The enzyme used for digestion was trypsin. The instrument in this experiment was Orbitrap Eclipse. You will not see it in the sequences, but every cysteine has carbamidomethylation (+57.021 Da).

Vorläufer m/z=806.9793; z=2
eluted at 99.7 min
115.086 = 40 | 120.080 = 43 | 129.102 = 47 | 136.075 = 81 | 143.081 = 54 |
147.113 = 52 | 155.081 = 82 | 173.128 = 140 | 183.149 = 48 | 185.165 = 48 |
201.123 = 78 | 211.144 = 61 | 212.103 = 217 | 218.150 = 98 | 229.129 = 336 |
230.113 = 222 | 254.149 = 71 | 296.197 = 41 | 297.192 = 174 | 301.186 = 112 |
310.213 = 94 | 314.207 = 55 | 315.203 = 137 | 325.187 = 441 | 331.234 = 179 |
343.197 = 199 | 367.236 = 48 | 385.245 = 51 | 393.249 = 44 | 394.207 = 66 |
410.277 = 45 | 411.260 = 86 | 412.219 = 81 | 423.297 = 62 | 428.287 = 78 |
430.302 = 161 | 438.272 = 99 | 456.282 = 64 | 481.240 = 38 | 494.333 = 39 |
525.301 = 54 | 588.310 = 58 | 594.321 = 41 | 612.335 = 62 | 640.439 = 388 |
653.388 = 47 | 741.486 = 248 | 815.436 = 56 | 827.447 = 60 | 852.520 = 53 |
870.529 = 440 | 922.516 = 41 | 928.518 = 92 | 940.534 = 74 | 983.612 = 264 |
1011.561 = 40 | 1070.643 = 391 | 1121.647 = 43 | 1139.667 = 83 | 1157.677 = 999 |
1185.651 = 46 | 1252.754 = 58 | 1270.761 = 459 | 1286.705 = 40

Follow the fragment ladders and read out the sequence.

The neutral mass is 1611.944 Da for the 2+ precursor at m/z 806.9793.

With water plus a proton (19.018) as the starting point, the y ladder from the C-terminus reads:
y1 147.113: +128.095 = K
y2 218.150: +71.037 = A
y3 331.234: +113.084 = L/I
y4 430.302: +99.068 = V
y6 640.439: +210.137 = a gap that could be L/I + P
y7 741.486: +101.047 = T
y8 870.529: +129.043 = E
y9 983.612: +113.083 = L/I
y10 1070.643: +87.031 = S
y11 1157.677: +87.034 = S
y12 1270.761: +113.084 = L/I
From the last y ion to the whole peptide (MH+): 342.19 = a gap that could be R + W

b-ion ladder, read starting at the N-terminus, from a single proton (1.007):
b2 143.081: +142.074 = a gap consistent with A + A
b3 230.113: +87.032 = S
b4 343.197: +113.084 = L/I
b5 456.282: +113.085 = L/I

Combined: [142.074]SLLSSLET[210.137]VLAK. These steps give only the mass of each gap. L stands for leucine or isoleucine, which have the same mass.

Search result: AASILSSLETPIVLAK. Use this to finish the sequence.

AA weighs 142.074, for the gap of 142.074.
PI weighs 210.137, for the gap of 210.137.
Calculated mass 1611.945 Da; observed 1611.944 Da.

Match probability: 0.99
What each peak is:
| m/z | ion |
|---|---|
| 115.09 | a2 |
| 129.10 | y1-H2O |
| 143.08 | b2 |
| 147.11 | y1 |
| 183.15 | int(PI-CO) |
| 201.12 | y2-NH3 |
| 211.14 | int(PI) |
| 212.10 | b3-H2O |
| 218.15 | y2 |
| 230.11 | b3 |
| 310.21 | int(PIV) |
| 314.21 | y3-NH3 |
| 315.20 | a4 |
| 325.19 | b4-H2O |
| 331.23 | y3 |
| 343.20 | b4 |
| 385.25 | int(ASIL) |
| 411.26 | int(TPIV) |
| 423.30 | int(PIVL) |
| 428.29 | a5 |
| 430.30 | y4 |
| 438.27 | b5-H2O |
| 456.28 | b5 |
| 494.33 | int(PIVLA) |
| 525.30 | b6-H2O |
| 612.34 | b7-H2O |
| 640.44 | y6 |
| 741.49 | y7 |
| 852.52 | y8-H2O |
| 870.53 | y8 |
| 983.61 | y9 |
| 1070.64 | y10 |
| 1139.67 | y11-H2O |
| 1157.68 | y11 |
| 1252.75 | y12-H2O |
| 1270.76 | y12 |